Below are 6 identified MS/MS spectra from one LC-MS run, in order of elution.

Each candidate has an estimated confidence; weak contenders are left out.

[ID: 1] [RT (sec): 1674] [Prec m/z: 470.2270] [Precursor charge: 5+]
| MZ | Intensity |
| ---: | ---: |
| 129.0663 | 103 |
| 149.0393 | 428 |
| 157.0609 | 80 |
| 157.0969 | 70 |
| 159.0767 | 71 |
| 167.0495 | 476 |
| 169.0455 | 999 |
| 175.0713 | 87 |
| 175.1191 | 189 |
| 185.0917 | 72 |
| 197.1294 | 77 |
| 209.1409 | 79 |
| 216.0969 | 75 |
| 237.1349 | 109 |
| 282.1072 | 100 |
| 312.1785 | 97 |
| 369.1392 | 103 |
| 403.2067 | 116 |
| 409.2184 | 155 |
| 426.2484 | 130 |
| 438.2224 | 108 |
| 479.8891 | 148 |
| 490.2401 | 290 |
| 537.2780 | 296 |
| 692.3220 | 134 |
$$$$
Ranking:
1. HVTAQLSSSPSDSASSLNEHHR (90%)
Modifications: none; Explained intensity: 32%; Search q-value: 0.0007; Protein match: Phenolphthiocerol/phthiocerol polyketide synthase subunit A (ppsA, P9WQE7); Neutral mass: 2346.099 Da
Explained peaks: 537.28 -> b5, 490.24 -> y8²⁺, 175.12 -> y1, 409.22 -> b4, 692.32 -> y5, 403.21 -> y6²⁺, 237.13 -> b2, 312.18 -> y2, 209.14 -> a2

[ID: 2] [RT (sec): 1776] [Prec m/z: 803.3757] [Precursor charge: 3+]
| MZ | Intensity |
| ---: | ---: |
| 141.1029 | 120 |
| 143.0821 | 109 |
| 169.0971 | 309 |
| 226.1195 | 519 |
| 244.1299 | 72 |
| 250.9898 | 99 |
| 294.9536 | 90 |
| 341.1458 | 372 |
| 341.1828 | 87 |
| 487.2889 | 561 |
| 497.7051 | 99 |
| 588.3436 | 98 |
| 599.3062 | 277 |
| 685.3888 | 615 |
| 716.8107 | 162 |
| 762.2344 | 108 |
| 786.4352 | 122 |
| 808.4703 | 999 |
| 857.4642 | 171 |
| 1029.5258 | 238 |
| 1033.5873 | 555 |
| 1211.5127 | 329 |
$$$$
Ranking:
1. AAATAENHMDAQPAGDATPTPATAK (90%)
Modifications: none; Explained intensity: 67%; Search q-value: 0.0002; Protein match: Putative mutator protein MutT4 (mutT4, P9WIX7); Neutral mass: 2407.105 Da
Explained peaks: 685.39 -> y7, 487.29 -> y5, 226.12 -> int QP, 341.15 -> int PAGD, 1211.51 -> b12, 169.10 -> int PA, 599.31 -> y13²⁺, 1029.53 -> y11, 857.46 -> y9, 786.44 -> y8, 141.10 -> int PA-CO, 143.08 -> b2, 497.71 -> b10-H2O²⁺, 588.34 -> y6, 341.18 -> int PATA, 244.13 -> int AAT

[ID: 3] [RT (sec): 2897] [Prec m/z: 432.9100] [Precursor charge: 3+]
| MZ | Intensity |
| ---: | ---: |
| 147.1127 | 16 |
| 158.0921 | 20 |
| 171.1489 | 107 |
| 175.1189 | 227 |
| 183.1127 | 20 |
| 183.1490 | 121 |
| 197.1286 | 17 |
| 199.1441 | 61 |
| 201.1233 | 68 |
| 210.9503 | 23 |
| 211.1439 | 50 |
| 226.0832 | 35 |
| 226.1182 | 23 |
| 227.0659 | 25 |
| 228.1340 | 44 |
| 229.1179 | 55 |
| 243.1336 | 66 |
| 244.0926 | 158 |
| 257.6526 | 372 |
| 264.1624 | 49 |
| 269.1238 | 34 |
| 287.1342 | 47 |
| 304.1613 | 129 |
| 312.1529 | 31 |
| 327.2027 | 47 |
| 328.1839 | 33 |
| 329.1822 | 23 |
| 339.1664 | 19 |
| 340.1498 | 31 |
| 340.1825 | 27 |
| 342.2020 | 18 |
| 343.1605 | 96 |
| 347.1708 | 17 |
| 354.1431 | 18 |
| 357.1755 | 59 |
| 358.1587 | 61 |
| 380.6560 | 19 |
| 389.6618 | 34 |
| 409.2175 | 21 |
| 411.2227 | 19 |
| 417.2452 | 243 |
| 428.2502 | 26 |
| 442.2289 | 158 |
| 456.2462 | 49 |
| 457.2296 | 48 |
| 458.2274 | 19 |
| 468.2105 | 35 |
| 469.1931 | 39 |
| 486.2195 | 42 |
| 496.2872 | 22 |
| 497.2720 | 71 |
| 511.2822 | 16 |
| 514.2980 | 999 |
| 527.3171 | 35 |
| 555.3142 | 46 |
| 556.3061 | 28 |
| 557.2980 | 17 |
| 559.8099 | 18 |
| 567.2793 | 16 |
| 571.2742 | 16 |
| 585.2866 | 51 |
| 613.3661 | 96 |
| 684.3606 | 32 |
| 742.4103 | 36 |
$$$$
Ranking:
1. VVQDIEVPIER (99%)
Modifications: none; Explained intensity: 85%; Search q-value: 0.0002; Neutral mass: 1295.708 Da
Explained peaks: 514.30 -> y4, 257.65 -> y4²⁺, 417.25 -> y3, 175.12 -> y1, 244.09 -> int QD, 442.23 -> b4, 304.16 -> y2, 183.15 -> int PI-CO, 171.15 -> a2, 613.37 -> y5, 343.16 -> int VQD, 497.27 -> y4-NH3, 201.12 -> int DI-CO, 243.13 -> int IE, 199.14 -> b2, 358.16 -> int DIE, 357.18 -> int QDI, 229.12 -> int DI, 211.14 -> int PI, 456.25 -> int VQDI, 457.23 -> int DIEV, 327.20 -> b3, 287.13 -> y2-NH3, 555.31 -> b5, 228.13 -> int VQ, 486.22 -> int QDIE, 742.41 -> y6, 527.32 -> a5, 684.36 -> b6, 340.15 -> int DIE-H2O, 340.18 -> int PIE, 428.25 -> y7²⁺, 496.29 -> y4-H2O, 158.09 -> y1-NH3, 458.23 -> int DIEV 13C, 342.20 -> int IEV, 197.13 -> int VP

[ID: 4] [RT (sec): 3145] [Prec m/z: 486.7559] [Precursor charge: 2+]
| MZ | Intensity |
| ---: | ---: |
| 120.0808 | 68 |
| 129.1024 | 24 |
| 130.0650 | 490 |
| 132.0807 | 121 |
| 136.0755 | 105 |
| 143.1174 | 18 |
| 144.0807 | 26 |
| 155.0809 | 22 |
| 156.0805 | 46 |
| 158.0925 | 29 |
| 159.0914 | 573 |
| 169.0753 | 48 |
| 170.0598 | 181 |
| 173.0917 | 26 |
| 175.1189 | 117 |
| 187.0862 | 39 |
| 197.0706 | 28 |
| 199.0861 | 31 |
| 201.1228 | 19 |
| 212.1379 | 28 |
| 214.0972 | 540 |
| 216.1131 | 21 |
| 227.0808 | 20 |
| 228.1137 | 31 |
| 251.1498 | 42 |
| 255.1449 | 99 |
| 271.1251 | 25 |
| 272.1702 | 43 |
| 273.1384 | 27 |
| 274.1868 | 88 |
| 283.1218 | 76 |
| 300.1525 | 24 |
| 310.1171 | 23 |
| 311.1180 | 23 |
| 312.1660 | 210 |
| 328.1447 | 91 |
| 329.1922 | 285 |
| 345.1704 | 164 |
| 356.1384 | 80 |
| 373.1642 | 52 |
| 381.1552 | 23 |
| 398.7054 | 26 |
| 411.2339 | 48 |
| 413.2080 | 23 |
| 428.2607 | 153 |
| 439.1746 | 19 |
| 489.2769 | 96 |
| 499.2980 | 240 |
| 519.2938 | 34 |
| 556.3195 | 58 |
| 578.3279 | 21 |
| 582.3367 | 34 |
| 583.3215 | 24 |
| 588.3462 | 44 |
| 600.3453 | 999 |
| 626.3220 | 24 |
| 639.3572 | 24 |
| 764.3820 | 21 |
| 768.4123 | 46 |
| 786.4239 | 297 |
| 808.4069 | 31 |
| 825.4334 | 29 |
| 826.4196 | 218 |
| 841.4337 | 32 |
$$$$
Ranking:
1. WWTAVGPR (99%)
Modifications: none; Explained intensity: 53%; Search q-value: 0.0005; Neutral mass: 971.497 Da
Explained peaks: 600.35 -> y6, 159.09 -> immonium W, 786.42 -> y7, 329.19 -> y3, 499.30 -> y5, 312.17 -> y3-NH3, 345.17 -> a2, 428.26 -> y4, 175.12 -> y1, 255.14 -> y2-NH3, 373.16 -> b2, 411.23 -> y4-NH3, 768.41 -> y7-H2O, 272.17 -> y2, 582.34 -> y6-H2O, 158.09 -> y1-NH3, 173.09 -> int TA, 583.32 -> y6-NH3, 155.08 -> int GP

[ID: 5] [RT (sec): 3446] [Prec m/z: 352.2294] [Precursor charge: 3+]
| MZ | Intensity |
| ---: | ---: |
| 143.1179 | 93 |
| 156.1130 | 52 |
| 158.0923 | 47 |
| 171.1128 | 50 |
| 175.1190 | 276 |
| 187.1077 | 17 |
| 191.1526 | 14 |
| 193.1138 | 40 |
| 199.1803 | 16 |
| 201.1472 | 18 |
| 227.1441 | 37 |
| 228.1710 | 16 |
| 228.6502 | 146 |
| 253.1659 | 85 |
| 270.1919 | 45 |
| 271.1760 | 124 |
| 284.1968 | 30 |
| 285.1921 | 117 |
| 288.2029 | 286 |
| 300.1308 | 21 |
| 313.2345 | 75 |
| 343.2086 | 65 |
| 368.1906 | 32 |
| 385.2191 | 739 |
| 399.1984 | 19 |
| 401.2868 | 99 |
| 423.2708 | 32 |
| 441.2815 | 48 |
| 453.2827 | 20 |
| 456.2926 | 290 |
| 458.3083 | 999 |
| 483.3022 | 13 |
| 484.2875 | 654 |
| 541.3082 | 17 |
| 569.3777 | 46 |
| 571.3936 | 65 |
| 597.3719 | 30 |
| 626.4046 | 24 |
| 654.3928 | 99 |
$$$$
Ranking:
1. LRDVLGLLR (99%)
Modifications: none; Explained intensity: 86%; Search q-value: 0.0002; Protein match: Multifunctional 2-oxoglutarate metabolism enzyme (kgd, P9WIS5); Neutral mass: 1053.666 Da
Explained peaks: 458.31 -> y4, 385.22 -> b3, 484.29 -> b4, 456.29 -> a4, 288.20 -> y2, 175.12 -> y1, 271.18 -> y2-NH3, 401.29 -> y3, 654.39 -> b6, 143.12 -> int LG-CO, 253.17 -> b2-NH3, 571.39 -> y5, 171.11 -> int LG, 441.28 -> y4-NH3, 158.09 -> y1-NH3, 569.38 -> a5, 270.19 -> b2, 193.11 -> b3²⁺, 368.19 -> b3-NH3, 284.20 -> int LGL, 597.37 -> b5, 626.40 -> a6, 201.15 -> y3²⁺

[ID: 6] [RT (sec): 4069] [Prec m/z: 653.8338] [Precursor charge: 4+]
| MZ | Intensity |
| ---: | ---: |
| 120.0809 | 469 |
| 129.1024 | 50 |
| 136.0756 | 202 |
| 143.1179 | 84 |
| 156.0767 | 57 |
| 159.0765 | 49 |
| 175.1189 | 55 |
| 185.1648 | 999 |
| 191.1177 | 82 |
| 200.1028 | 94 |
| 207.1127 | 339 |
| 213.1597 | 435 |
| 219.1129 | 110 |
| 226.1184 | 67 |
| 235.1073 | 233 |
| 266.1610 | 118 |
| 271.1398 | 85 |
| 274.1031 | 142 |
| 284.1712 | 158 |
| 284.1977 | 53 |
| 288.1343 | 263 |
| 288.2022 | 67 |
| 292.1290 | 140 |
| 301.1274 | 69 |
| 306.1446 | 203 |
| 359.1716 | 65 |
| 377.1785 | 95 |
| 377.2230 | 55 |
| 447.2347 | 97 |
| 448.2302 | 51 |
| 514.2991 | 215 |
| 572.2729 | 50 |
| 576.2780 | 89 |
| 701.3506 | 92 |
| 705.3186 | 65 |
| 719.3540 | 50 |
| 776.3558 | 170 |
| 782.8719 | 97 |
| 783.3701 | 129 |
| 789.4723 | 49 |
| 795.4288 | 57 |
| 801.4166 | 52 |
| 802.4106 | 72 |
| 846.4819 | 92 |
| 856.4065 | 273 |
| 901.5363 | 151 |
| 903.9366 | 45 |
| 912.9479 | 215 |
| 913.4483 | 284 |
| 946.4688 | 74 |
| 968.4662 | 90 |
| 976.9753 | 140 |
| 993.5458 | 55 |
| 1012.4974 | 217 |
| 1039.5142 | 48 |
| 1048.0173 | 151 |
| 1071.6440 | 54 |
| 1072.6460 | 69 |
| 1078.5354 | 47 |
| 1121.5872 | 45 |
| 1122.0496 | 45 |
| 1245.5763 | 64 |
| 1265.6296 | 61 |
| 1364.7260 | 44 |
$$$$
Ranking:
1. LVASFAAQLFYRPSDAVAEEYHK (99%)
Modifications: none; Explained intensity: 78%; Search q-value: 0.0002; Protein match: Rhamnosyl O-methyltransferase (Rv2959c, P9WIM5); Neutral mass: 2611.306 Da
Explained peaks: 185.16 -> a2, 120.08 -> immonium F, 213.16 -> b2, 207.11 -> int SF-CO, 913.45 -> y15²⁺ 13C, 856.41 -> y14²⁺, 288.13 -> int ASF-H2O, 235.11 -> int SF, 1012.50 -> y17²⁺, 912.95 -> y15²⁺, 306.14 -> int ASF, 136.08 -> immonium Y, 776.36 -> y6, 284.17 -> y2, 1048.02 -> y18²⁺, 274.10 -> int SDA, 976.98 -> y16²⁺, 783.37 -> y13²⁺ 13C, 266.16 -> y2-H2O, 219.11 -> int FA, 447.23 -> y3, 782.87 -> y13²⁺, 377.18 -> int ASFA, 200.10 -> int AQ, 968.47 -> y16-NH3²⁺, 576.28 -> y4, 271.14 -> int AAQ, 191.12 -> int FA-CO, 946.47 -> y8, 301.13 -> int YH, 705.32 -> y5, 1245.58 -> y11, 284.20 -> b3, 448.23 -> y3 13C, 129.10 -> y1-H2O, 159.08 -> int AS, 1039.51 -> y18-NH3²⁺, 903.94 -> y15-H2O²⁺

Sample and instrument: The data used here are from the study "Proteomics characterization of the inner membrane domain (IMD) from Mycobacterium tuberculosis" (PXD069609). Sample origin: Mycobacterium tuberculosis TBR27. The sample: material: inner membrane domain fraction; medium: Middlebrook 7H9 with OADC. Cleaved with trypsin. For these measurements the instrument was Q Exactive.